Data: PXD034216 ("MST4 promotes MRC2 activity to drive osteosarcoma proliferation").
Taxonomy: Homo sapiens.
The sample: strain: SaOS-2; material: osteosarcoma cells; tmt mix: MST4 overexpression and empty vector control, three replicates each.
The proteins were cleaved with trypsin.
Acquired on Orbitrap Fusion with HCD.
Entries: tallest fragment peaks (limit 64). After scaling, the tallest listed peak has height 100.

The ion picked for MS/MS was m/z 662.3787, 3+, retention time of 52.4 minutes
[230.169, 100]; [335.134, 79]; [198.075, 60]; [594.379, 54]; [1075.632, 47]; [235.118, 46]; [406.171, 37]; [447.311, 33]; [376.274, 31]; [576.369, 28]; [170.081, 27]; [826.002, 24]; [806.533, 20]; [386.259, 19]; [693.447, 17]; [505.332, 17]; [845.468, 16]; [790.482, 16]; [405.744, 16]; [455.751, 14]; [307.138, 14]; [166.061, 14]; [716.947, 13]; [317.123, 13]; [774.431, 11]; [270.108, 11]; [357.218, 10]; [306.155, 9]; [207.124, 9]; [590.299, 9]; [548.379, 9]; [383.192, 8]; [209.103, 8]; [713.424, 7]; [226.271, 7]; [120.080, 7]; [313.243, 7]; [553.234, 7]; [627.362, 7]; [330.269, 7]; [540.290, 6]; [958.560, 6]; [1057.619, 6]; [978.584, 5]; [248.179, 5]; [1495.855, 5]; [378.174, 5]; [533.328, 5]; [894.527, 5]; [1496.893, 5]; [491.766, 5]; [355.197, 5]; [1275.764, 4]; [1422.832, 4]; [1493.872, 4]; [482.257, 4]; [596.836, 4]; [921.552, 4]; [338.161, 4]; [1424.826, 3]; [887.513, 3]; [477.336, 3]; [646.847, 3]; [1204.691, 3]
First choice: [TMT6plex]-PHAFK[Succinyl]PGDLVFAK[TMT6plex]
Chance of being right: 85%
Next best: another sequence or form, 15%
Modifications: a TMT 6/10/11-plex tag on the N-terminus, succinylation on K5 and a TMT 6/10/11-plex tag on K13 | Monoisotopic mass: 1984.1188 Da | Intensity explained: 41% | Cleavages seen: 8 of 12 | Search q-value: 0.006 | Protein match: Hepatoma-derived growth factor-related protein 2 (HDGFL2, Q7Z4V5)
Matched peaks: y1 at 376.274, y2 at 447.311, y3 at 594.379, y4 at 693.447, y5 at 806.533, y6 at 921.552, y7 at 978.584, y8 at 1075.632, b5(2+) at 455.751, b8(2+) at 590.299, b9(2+) at 646.847, y3-H2O at 576.369, y8-H2O at 1057.619, int(PGD) at 270.108, int(K[Succinyl]PG) at 383.192, int(PGDLV) at 482.257, immonium F at 120.080, intact tag at 230.169